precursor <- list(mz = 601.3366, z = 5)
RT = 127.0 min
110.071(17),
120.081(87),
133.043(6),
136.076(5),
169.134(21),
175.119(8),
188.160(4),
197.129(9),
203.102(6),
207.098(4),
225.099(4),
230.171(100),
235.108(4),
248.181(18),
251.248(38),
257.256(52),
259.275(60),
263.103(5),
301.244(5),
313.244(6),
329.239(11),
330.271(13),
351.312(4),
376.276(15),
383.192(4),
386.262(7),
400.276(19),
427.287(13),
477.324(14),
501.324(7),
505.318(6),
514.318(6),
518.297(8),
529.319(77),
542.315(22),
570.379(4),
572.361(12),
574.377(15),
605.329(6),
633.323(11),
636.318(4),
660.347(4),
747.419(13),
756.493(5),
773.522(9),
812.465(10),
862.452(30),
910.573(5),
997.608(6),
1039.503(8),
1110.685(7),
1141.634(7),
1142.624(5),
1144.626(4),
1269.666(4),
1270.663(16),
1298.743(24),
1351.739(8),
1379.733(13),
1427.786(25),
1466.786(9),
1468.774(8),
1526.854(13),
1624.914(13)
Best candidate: (+229.16)-VAEAFDC(+57.02)K(+229.16)PVEGMLSHQLK(+229.16)R
Estimated confidence: 0.99
Formula: C124[13C]12H223N32[15N]3O36S2
Calculated mass: 3001.6450 Da
Backbone bonds with an ion: 14 of 19
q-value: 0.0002
Organism: Mytilus galloprovincialis
Precursor neutral mass: 3001.647 Da
Order not fixed by the main ion series: A4-F5, C7-K8, G12-M13, Q17-K19
Fragment ions: 230.17 -> whole tag | 120.08 -> Imm-F | 529.32 -> b_3 | 862.45 -> b_6 | 1427.79 -> y_10 | 1298.74 -> y_9 | 400.28 -> b_2 | 110.07 -> Imm-H | 747.42 -> b_5 | 1526.85 -> y_11 | 1379.73 -> b_8 | 633.32 -> DC(+57.02)K(+229.16) internal | 329.24 -> b_1 | 812.47 -> y_12(2+) | 773.52 -> y_4 | 175.12 -> y_1 | 1351.74 -> a_8 | 501.32 -> a_3 | 1110.69 -> y_7 | 997.61 -> y_6 | 133.04 -> Imm-C(cam) | 756.49 -> y_4-NH3 | 301.24 -> a_1 | 910.57 -> y_5 | 383.19 -> PVEG internal

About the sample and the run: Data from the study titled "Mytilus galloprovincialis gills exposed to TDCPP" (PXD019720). In terms of species, the sample is from Mytilus galloprovincialis. The sample: run type: fraction series; material: gills; mixed conditions: control, solvent control (acetone) and TDCPP 10 µg/L at 7 and 28 days; extract: high pH reversed-phase peptide fraction; fraction: fraction 7. The proteins were cleaved with trypsin. The data come from LTQ Orbitrap Elite.